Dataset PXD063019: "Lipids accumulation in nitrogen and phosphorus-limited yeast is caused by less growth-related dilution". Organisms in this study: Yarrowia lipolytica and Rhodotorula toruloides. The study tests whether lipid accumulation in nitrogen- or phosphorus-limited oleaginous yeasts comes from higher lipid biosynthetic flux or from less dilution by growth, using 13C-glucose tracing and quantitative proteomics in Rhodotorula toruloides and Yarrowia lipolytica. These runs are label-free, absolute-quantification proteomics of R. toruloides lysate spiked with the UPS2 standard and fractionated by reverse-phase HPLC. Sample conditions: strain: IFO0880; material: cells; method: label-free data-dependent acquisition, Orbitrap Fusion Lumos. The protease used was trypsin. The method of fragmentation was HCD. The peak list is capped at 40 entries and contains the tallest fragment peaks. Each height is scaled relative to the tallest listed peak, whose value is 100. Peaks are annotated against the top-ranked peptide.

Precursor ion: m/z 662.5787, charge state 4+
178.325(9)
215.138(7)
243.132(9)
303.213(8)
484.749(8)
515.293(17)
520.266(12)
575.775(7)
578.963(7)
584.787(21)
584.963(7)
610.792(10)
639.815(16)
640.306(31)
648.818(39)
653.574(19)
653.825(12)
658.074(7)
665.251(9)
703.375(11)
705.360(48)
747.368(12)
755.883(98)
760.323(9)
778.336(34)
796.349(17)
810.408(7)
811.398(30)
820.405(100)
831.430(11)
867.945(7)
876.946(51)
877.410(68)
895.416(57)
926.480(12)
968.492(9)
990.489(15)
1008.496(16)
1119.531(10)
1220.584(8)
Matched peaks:
- y2 +RK, 303.213
- y4 +PD, 515.293
- y6 +ST, 703.375
- y7 +Q, 831.430
- y8 +H, 968.492
- y8(2+), 484.749
- y9(2+) +A, 520.266
- y10(2+) +E, 584.787
- y11(2+) +Q, 648.818
- y12(2+) +L, 705.360
- y13(2+) +T, 755.883
- y14(2+) +E, 820.405
- y15(2+) +I, 876.946
- y15(3+), 584.963
- y16(2+) +V, 926.480
- b7, 796.349
- b8 +V, 895.416
- b9 +I, 1008.496
- y11-H2O(2+), 639.815
- y11-NH3(2+), 640.306
- y13-NH3(2+), 747.368
- y14-H2O(2+), 811.398
- y15-H2O(2+), 867.945
- b6-H2O, 665.251
- b7-H2O, 778.336
- b8-H2O, 877.410
- b9-H2O, 990.489
- b10-H2O, 1119.531
- b11-H2O, 1220.584
- b11-H2O(2+), 610.792
- precursor-H2O(4+), 658.074
- internal TL, 215.138
- internal IE, 243.132
Top hit: EAEEHSLVIETLQEAHQSTPDRK
Conf.: 99%
Modifications: none
Error: -1.1 ppm
Intensity explained: 92%
Backbone bonds with an ion: 13 of 22
Residues the ladder does not order: E1-L7, S18-T19, P20-D21, R22-K23